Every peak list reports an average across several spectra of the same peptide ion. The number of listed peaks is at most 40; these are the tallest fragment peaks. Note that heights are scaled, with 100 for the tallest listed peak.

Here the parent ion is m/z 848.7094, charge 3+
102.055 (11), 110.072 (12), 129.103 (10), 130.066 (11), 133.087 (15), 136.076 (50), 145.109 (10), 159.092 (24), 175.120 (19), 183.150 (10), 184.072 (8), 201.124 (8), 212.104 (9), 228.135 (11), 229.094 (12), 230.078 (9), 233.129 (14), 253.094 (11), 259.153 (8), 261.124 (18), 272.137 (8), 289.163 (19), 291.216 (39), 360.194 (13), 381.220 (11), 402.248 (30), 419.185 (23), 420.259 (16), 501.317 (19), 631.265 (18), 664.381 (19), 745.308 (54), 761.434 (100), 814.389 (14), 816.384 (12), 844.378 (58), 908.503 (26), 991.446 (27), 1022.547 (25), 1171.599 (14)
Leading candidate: [iTRAQ4plex]-NC[Carbamidomethyl]PDNVFSS[Phospho]NYNFPYVINR (0.50); or [iTRAQ4plex]-NC[Carbamidomethyl]PDNVFS[Phospho]SNYNFPYVINR (0.35); or [iTRAQ4plex]-NC[Carbamidomethyl]PDNVFSSNY[Phospho]NFPYVINR (0.10)
The doubt is over which residue is modified.
Species: Plasmodium falciparum
Labelled peaks, assuming the first: 761.43: y6 | 844.38: b6 | 745.31: b5 | 136.08: Y immonium | 402.25: y3 | 991.45: b7 | 908.50: y7 | 1022.55: y8 | 419.19: b2 | 501.32: y4 | 289.16: y2 | 664.38: y5 | 175.12: y1 | 261.12: int PY | 631.27: b4 | 233.13: int PY-CO | 360.19: int PYV | 816.38: a6 | 228.14: int IN | 381.22: y6 2+ | 145.11: intact tag | 230.08: int DN | 259.15: b1 | 272.14: y2-NH3

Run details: The material is from Plasmodium falciparum. Fragmented using HCD.